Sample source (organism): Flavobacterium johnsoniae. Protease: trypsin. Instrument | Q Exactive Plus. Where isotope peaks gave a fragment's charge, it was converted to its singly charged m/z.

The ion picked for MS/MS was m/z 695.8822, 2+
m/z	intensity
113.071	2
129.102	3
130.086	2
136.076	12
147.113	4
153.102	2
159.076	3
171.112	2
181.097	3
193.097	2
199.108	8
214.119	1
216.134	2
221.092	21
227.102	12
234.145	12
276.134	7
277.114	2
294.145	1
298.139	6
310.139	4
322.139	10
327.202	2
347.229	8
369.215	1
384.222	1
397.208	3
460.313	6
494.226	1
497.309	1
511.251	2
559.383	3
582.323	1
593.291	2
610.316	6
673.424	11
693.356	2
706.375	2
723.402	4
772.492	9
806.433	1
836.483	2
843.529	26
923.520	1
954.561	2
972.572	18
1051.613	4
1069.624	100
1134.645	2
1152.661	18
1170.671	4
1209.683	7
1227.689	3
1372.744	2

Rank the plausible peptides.
YGTPEAVNVLLSK
Estimated probability: 0.99
Also possible: none found

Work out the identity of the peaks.
y1-H2O = 129.102, y1-NH3 = 130.086, Y immonium = 136.076, y1 = 147.113, GT internal = 159.076, AV internal = 171.112, TP-H2O internal = 181.097, a2 = 193.097, TP internal = 199.108, VN internal = 214.119, y2-H2O = 216.134, b2 = 221.092, PE internal = 227.102, y2 = 234.145, a3 = 294.145, PEA internal = 298.139, b3 = 322.139, NVL internal = 327.202, y3 = 347.229, AVNV internal = 384.222, PEAV internal = 397.208, y4 = 460.313, PEAVN internal = 511.251, y5 = 559.383, PEAVNV internal = 610.316, y6 = 673.424, y7 = 772.492, y8 = 843.529, y9-H2O = 954.561, y9 = 972.572, y10-H2O = 1051.613, y10 = 1069.624, y11-H2O = 1152.661, y11 = 1170.671, y12-H2O = 1209.683, y12 = 1227.689

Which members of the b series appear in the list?
b2 and b3.